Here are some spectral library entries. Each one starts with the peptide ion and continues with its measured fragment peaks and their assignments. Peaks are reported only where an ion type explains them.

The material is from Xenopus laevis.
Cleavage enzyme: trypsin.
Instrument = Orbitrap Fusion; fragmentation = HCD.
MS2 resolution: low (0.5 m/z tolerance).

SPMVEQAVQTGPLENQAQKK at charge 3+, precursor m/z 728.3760
[
  "885.03","100" = y16 2+
  "1055.38","78" = y9
  "1112.48","73" = y10
  "316.17","67" = b3
  "1213.52","64" = y11
  "157.08","63" = a2
  "934.62","61" = y17 2+
  "1113.46","60" = y10 M+1
  "185.00","60" = b2
  "1056.44","57" = y9 M+1
  "743.26","57" = b7
  "1214.58","56" = y11 M+1
  "1000.13","47" = y18 2+
  "756.54","44" = y14 2+
  "671.78","43" = y12 2+
  "556.57","42" = y10 2+
  "415.11","36" = b4
  "298.07","33" = b3-H2O
  "147.10","32" = y1
  "607.48","30" = y11 2+
  "1324.57","28" = y12-NH3
  "544.08","24" = b5
  "474.22","23" = y4
  "536.44","23" = b10 2+
  "1341.55","22" = y12
]
How sure: confident

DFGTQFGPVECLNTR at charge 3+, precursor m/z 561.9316
[
  "735.33","100" = y6
  "235.18","90" = a2
  "606.34","67" = y5
  "736.26","47" = y6 M+1
  "175.08","35" = y1
  "263.08","32" = b2
  "988.39","32" = y9
  "931.49","31" = y8
  "503.33","28" = y4
  "466.30","27" = y8 2+ or b9-H2O 2+
  "834.42","26" = y7
  "753.27","26" = b7
  "373.14","26" = y3-NH3
  "989.41","24" = y9 M+1
  "607.26","19" = y5 M+1
  "696.03","14" = b13-H2O 2+
  "932.39","12" = y8 M+1
  "835.55","10" = y7 M+1
  "1118.58","5" = y10-NH3
  "1135.68","5" = y10
]
How sure: confident

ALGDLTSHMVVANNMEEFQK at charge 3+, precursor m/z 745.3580
[
  "157.02","100" = a2
  "129.08","68" = y1-H2O
  "1025.49","62" = b10 or y18 2+
  "185.13","55" = b2
  "1209.45","31" = y10
  "811.40","31" = y6
  "1016.63","28" = y18-H2O 2+
  "680.27","27" = y5
  "1110.39","25" = y9
  "422.19","23" = y3
  "357.10","21" = b4
  "329.16","21" = a4
  "551.18","18" = y4
  "242.23","16" = b3
  "655.46","15" = b13 2+
  "1111.39","14" = y9 M+1
]
How sure: confident

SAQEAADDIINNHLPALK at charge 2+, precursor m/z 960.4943
[
  "428.23","100" = y4
  "129.10","26" = y1-H2O
  "906.33","26" = y8
  "159.06","25" = b2
  "541.37","25" = y5
  "1362.66","24" = y12
  "1504.65","24" = y14
  "287.11","23" = b3
  "429.21","22" = y4 M+1
  "416.17","21" = b4
  "487.09","19" = b5
  "1433.56","19" = y13
  "881.55","18" = y16 2+
  "1247.68","17" = y11
  "1363.75","17" = y12 M+1
  "540.32","17" = b6-H2O
  "1132.59","17" = y10
  "1019.56","17" = y9
  "1248.48","16" = y11 M+1
  "788.19","15" = b8
  "1133.42","15" = y10 M+1
  "1492.65","14" = b14
  "753.14","13" = y14 2+
  "260.19","13" = y2
  "523.26","13" = y5-H2O
  "147.05","12" = y1
  "792.44","12" = y7
]
How sure: confident

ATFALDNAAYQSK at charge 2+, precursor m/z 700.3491
[
  "129.05","100" = y1-H2O
  "302.14","59" = b3-H2O
  "147.03","54" = y1
  "391.00","53" = b4
  "896.28","52" = y8
  "1009.48","47" = y9
  "596.13","45" = y5
  "136.08","43" = Y immonium
  "666.94","38" = y6
  "320.04","36" = b3
  "1010.39","35" = y9 M+1
  "781.22","32" = y7
  "234.15","30" = y2
  "525.15","30" = y4
  "1080.48","28" = y10
  "344.04","20" = y3-H2O
  "1227.57","19" = y11
]
How sure: confident